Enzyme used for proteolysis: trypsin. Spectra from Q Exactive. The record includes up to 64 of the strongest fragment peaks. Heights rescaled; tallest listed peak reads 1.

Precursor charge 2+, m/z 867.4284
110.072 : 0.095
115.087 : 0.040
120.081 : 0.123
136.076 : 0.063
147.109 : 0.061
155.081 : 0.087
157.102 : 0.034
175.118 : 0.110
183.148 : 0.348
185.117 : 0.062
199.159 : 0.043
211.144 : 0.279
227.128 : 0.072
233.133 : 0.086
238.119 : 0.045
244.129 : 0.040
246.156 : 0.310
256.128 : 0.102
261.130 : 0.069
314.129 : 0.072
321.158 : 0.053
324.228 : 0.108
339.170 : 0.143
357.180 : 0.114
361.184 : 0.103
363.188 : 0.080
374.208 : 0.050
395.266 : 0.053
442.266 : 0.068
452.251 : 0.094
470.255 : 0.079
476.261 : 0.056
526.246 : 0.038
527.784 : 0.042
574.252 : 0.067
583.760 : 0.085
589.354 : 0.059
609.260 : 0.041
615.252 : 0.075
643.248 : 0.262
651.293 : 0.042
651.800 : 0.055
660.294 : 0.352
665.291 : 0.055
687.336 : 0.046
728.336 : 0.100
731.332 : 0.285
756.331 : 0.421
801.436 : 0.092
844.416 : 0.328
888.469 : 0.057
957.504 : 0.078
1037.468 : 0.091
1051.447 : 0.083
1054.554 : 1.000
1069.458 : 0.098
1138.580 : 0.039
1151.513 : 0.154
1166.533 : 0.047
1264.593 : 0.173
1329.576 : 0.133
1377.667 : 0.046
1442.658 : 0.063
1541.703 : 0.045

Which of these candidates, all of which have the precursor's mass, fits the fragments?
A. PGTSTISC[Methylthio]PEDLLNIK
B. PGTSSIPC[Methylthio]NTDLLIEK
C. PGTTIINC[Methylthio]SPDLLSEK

C

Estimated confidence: 0.99
Annotation:
- y3, 363.188
- y5, 589.354
- y7, 801.436
- y8, 888.469
- y9, 1037.468
- y10, 1151.513
- y11, 1264.593
- y12, 1377.667
- b2, 155.081
- b3, 256.128
- b4, 357.180
- b5, 470.255
- b3-H2O, 238.119
- b4-H2O, 339.170
- b5-H2O, 452.251
- a5, 442.266